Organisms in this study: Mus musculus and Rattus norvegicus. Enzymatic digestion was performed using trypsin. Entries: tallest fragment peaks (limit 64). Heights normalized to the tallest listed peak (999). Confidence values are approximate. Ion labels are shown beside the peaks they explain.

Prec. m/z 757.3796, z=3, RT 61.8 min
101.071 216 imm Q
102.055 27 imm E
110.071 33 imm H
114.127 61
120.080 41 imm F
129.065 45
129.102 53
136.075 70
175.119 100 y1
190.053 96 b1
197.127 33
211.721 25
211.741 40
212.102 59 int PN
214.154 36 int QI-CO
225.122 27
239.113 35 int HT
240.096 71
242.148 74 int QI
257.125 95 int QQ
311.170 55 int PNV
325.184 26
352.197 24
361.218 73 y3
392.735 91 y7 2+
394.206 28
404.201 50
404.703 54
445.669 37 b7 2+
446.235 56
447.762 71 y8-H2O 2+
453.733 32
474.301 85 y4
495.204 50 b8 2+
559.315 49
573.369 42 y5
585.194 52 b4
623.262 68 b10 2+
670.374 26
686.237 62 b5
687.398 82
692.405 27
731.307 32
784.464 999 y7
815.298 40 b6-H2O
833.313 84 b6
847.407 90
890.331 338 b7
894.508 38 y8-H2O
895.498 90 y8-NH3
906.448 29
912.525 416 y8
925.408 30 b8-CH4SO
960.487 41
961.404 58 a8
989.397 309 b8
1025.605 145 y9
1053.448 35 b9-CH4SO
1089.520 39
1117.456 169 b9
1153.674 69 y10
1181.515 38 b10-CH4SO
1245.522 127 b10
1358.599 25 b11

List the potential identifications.
[+42.0106]-M[+15.9949]EEHTFGVQQIQPNVISVR
How sure: almost certain
Runners-up: n/a

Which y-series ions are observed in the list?
y1, y3, y4, y5, y7, y8, y9 and y10.

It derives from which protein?
Nitric oxide synthase 1 (Nos1, Q9Z0J4, Mus musculus), residues 1 to 19 (other genes whose proteins hold it: 1).

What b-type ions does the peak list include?
b1, b4, b5, b6, b7, b8, b9, b10 and b11.